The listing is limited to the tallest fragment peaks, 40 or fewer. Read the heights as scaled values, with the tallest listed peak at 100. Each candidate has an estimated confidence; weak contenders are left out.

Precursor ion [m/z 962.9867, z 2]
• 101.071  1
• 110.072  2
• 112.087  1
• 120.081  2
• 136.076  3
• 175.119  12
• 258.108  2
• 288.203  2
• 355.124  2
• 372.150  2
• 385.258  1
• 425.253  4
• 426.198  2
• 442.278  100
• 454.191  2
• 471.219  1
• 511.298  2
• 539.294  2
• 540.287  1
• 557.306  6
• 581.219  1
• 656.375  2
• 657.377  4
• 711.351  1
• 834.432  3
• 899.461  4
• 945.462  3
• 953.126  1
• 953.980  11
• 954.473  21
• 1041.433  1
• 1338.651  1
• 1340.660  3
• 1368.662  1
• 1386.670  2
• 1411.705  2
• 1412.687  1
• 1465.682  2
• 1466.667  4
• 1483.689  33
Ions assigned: none made
Match: unassigned
Precursor neutral mass: 1923.959 Da

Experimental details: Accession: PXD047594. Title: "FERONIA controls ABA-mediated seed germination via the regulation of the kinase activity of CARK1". The sample is from Arabidopsis thaliana. Sample details: material: immunoprecipitated protein; extract: immunoprecipitation, tryptic digest. Digestion: trypsin. Instrument used: Q Exactive HF. Fragmentation used: HCD.